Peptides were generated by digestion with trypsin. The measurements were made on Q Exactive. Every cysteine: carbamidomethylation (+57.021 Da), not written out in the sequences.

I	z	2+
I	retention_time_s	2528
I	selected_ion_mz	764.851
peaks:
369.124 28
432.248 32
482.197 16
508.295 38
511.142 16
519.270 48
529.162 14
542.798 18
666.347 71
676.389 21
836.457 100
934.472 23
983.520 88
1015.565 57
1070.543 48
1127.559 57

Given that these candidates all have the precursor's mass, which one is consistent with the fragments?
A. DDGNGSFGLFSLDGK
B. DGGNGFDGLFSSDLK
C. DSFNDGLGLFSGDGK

(A)

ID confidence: confident
What each peak is:
y8	836.457
y9	983.520
y6	666.347
y11	1127.559
y5	519.270
y10	1070.543
y4	432.248
b6-NH3	529.162